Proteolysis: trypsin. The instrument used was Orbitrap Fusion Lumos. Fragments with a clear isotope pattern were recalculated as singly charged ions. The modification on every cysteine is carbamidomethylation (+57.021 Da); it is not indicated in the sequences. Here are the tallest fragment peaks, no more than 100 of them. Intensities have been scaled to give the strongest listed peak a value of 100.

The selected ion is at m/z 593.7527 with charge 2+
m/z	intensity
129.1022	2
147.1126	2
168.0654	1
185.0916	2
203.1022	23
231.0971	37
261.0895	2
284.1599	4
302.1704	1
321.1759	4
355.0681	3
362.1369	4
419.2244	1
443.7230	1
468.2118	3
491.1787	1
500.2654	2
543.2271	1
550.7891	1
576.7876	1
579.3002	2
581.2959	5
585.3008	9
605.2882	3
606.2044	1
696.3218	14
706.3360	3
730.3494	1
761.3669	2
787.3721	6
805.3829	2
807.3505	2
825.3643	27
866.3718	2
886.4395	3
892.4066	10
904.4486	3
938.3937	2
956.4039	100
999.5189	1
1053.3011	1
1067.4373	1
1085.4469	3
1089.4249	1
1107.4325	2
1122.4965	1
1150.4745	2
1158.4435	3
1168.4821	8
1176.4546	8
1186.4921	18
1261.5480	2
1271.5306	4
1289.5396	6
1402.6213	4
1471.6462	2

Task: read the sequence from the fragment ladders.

Precursor m/z 593.7527, charge 2+, neutral mass 1185.491 Da.

The y ions, taken from the C-terminus, build up from water plus a proton (19.018):
y1 147.1126: +128.0948 = K
y3 321.1759: +174.0633 = a mass that would fit S + S
y4 468.2118: +147.0359 = M(+15.99)
y5 581.2959: +113.0841 = L/I
y6 696.3218: +115.0259 = D
y7 825.3643: +129.0425 = E
y8 956.4039: +131.0396 = M
y9 1085.4469: +129.0430 = E
Between the last y ion and the whole peptide (MH+): 101.05 = T

With a proton (1.007) as the starting point, the b ladder from the N-terminus reads:
b2 231.0971: +230.0898 = a gap that may be E + T, or M + V (this step gives no order)
b3 362.1369: +131.0398 = M
b4 491.1787: +129.0418 = E
b5 606.2044: +115.0257 = D

Result: TEMEDLM[+15.9949][174.0633 Da]K, incomplete where a mass is shown. Each L may be isoleucine.

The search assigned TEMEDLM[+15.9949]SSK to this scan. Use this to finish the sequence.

SS weighs 174.064, for the gap of 174.0633.
Whole peptide: calculated 1185.489 Da, measured 1185.491.

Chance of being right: 99%
Ion assignments: 147.1126 (y1 +K), 321.1759 (y3 +SS), 468.2118 (y4 +M[+15.9949]), 581.2959 (y5 +L), 696.3218 (y6 +D), 825.3643 (y7 +E), 956.4039 (y8 +M), 1085.4469 (y9 +E), 543.2271 (y9++), 231.0971 (b2 +TE), 362.1369 (b3 +M), 491.1787 (b4 +E), 606.2044 (b5 +D), 129.1022 (y1-H2O), 761.3669 (y7-CH4SO), 807.3505 (y7-H2O), 892.4066 (y8-CH4SO), 938.3937 (y8-H2O), 1067.4373 (y9-H2O), 203.1022 (a2), 1186.4921 (parent), 261.0895 (internal-EM)